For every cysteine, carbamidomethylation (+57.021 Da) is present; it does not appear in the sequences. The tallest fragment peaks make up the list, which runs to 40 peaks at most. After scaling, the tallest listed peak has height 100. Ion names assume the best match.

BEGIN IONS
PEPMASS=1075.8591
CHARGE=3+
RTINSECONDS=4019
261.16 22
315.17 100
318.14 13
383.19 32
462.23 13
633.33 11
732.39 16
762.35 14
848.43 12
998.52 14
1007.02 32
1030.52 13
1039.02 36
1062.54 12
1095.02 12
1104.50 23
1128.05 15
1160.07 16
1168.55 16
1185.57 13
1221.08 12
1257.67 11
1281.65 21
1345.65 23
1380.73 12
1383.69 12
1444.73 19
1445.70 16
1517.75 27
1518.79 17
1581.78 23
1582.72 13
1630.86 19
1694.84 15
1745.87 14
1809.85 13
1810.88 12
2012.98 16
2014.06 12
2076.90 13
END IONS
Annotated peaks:
- 261.16: y2
- 762.35: y7
- 1104.50: y10
- 1345.65: y12
- 1444.73: y13
- 1581.78: y14
- 1694.84: y15
- 1039.02: y19^2
- 1160.07: y21^2
- 315.17: b3
- 462.23: b4
- 1281.65: y12-CH4SO
- 1380.73: y13-CH4SO
- 1630.86: y15-CH4SO
- 1030.52: y19-NH3^2
- 383.19: internal PAVD
Proposed sequence: SQVFSTAADNQPAVDIHVLQGERPM(ox)AADNK
Reliability: highly likely, 90%
Mods: oxidation on M25
Monoisotopic mass: 3224.5520 Da
Mass error: +1.1 ppm
Matched intensity: 53%
Protein: Chaperone protein DnaK (dnaK, Q04LY0)
Organism: Streptococcus pneumoniae

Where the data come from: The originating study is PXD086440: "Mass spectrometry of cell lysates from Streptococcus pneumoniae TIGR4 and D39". Organisms in this study: Streptococcus pneumoniae TIGR4 and Streptococcus pneumoniae D39. Conditions of this sample: strain: D39; genotype: wild type; material: cell lysate; extract: size-exclusion fractions 4-5, >10 kDa, SDS-PAGE band. The proteins were cleaved with trypsin. The spectra were recorded on Q Exactive HF.